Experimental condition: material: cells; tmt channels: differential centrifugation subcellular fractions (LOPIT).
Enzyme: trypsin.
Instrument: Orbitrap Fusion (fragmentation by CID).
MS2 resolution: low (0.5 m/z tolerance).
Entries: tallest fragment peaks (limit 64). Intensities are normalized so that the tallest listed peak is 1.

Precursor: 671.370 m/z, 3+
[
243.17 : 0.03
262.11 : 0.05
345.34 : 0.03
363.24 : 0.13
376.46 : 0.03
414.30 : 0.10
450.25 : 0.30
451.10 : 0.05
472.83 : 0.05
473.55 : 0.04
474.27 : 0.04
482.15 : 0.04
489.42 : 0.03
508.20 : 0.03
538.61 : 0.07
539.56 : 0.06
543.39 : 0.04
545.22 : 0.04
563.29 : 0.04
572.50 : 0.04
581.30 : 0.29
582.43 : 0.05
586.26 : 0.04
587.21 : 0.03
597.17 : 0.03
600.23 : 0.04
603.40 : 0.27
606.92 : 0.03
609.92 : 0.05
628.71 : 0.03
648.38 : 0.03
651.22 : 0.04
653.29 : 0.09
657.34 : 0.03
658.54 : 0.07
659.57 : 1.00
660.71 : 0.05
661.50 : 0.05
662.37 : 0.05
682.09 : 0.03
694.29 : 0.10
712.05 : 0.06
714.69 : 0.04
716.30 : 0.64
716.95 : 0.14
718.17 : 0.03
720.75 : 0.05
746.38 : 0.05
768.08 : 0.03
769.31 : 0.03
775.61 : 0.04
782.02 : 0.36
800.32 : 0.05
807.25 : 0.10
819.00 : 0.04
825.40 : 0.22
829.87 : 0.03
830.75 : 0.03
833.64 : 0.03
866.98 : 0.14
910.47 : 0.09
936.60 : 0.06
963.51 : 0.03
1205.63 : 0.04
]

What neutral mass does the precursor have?
2011.088 Da, from (m/z − 1.00728) × 3.

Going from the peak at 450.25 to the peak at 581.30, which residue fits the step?
Measured gap 131.05 versus residue mass 131.04: a match to methionine (M).

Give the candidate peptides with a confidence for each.
[TMT6plex]-LLNTEYIEILMSTSR - 99%

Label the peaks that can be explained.
y2 = 262.11, y3 = 363.24, y4 = 450.25, y5 = 581.30, y6 = 694.29, y7 = 807.25, y8 = 936.60, y10²⁺ = 606.92, b6 = 963.51, b8 = 1205.63, b8²⁺ = 603.40, b9²⁺ = 659.57, b10²⁺ = 716.30, b11²⁺ = 782.02, b12²⁺ = 825.40, y5-H2O = 563.29, b4-H2O = 653.29, b13-H2O²⁺ = 866.98, b14-H2O²⁺ = 910.47, y4 isotope = 451.10, y5 isotope = 582.43

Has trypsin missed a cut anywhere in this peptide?
None present.

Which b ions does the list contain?
b6, b8, b9, b10, b11 and b12.

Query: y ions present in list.
y2, y3, y4, y5, y6, y7, y8 and y10.